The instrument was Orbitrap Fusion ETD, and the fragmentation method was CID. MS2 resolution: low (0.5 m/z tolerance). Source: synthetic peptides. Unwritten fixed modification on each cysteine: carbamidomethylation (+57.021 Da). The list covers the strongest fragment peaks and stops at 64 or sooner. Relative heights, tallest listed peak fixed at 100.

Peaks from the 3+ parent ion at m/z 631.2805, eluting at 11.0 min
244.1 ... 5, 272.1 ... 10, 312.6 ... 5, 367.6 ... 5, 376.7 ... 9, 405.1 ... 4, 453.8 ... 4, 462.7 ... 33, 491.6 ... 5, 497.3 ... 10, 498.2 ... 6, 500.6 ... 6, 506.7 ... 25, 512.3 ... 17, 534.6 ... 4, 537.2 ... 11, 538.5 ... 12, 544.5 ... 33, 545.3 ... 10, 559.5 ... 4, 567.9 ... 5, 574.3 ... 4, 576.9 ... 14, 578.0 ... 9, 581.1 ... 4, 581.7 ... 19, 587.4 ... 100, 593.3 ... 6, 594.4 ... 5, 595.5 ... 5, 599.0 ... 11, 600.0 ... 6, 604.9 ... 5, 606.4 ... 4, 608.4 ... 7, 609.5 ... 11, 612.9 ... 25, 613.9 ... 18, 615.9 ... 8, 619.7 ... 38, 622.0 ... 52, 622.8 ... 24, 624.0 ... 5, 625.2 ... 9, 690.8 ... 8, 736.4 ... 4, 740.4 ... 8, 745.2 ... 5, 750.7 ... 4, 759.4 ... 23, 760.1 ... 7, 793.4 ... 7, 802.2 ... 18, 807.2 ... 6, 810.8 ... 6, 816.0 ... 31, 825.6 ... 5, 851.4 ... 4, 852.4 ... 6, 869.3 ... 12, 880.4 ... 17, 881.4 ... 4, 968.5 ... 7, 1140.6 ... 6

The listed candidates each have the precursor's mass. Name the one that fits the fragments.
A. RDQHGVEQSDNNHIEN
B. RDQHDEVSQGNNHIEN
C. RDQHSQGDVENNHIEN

C: RDQHSQGDVENNHIEN.

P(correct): 99%
Identified fragments: [(272.1, "b2"), (312.6, "b5++"), (376.7, "b6++"), (405.1, "b7++"), (462.7, "b8++"), (506.7, "b13+++"), (512.3, "y4 or b9++"), (537.2, "b4"), (544.5, "b14+++"), (576.9, "b10++"), (587.4, "b15+++"), (690.8, "b12++"), (740.4, "y6"), (759.4, "b13++"), (810.8, "y14++"), (816.0, "b14++"), (851.4, "y7-H2O"), (852.4, "y7-NH3"), (869.3, "y7"), (880.4, "b15++"), (968.5, "y8"), (1140.6, "y10")]